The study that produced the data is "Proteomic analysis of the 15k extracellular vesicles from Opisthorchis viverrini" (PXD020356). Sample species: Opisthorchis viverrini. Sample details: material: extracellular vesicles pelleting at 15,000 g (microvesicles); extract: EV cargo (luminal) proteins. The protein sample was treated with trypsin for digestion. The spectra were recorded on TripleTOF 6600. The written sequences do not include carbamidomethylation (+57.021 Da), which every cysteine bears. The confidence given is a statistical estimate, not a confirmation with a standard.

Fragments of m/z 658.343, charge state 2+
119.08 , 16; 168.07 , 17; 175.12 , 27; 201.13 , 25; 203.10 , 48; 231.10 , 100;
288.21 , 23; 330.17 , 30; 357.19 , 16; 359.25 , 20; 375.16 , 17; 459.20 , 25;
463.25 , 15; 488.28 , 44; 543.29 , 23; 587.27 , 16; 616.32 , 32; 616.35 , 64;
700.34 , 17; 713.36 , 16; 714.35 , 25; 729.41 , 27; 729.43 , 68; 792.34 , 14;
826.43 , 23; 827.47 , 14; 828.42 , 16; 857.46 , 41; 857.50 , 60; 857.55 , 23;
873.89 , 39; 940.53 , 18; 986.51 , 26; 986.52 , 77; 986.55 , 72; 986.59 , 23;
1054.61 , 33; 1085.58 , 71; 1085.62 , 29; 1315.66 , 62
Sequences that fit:
#1 TEVEQLQEALR	0.99
Modifications: none
Theoretical neutral mass: 1314.6779 Da
Intensity explained: 49%
Neutral mass: 1314.671 Da
Order not shown by the fragments: T1-E2, E8-L10
Fragment matches:
  175.12 y1
  203.10 a2
  231.10 b2
  330.17 b3
  488.28 y4
  543.29 y9(2+)
  587.27 b5
  616.35 y5
  700.34 b6
  729.43 y6
  828.42 b7
  857.50 y7
  986.52 y8
  1085.58 y9